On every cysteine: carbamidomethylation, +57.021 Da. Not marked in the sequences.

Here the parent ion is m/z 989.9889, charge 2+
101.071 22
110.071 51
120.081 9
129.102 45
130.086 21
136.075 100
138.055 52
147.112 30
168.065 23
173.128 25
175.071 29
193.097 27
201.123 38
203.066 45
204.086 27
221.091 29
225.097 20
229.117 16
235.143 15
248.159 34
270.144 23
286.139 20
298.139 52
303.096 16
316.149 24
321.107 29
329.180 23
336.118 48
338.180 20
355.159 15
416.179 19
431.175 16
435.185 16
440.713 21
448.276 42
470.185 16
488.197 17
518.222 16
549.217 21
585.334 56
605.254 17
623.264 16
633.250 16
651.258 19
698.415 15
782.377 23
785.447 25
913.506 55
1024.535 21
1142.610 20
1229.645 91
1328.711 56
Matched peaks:
y1 +K 147.112
y2 +T 248.159
y4 +SL 448.276
y5 +H 585.334
y6 +L 698.415
y7 +S 785.447
y9 +GA 913.506
y11 +TQ 1142.610
y12 +S 1229.645
y13 +V 1328.711
b2 +DS 203.066
b3 +L 316.149
b4 +D 431.175
b5 +G 488.197
b6 +Y 651.258
y1-H2O 129.102
y1-NH3 130.086
y10-NH3 1024.535
b3-H2O 298.139
b5-H2O 470.185
b6-H2O 633.250
a2 175.071
a6 623.264
SL-CO internal 173.128
GY-CO internal 193.097
SL internal 201.123
GY internal 221.091
HS internal 225.097
LD internal 229.117
LDG internal 286.139
GASL internal 329.180
DGY internal 336.118
SLH internal 338.180
DGYV internal 435.185
imm(Q) 101.071
imm(H) 110.071
imm(Y) 136.075
Assignment: DSLDGYVSTQGASLHSLTK
Estimated probability: 0.99
PTMs: none
Matched intensity: 79%
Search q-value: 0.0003
Termini: one end was not made by the enzyme

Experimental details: Sampled organism(s): Rattus norvegicus. Conditions of this sample: method: nanoLC-MS/MS, data-dependent acquisition, label-free. Peptides were generated by digestion with trypsin.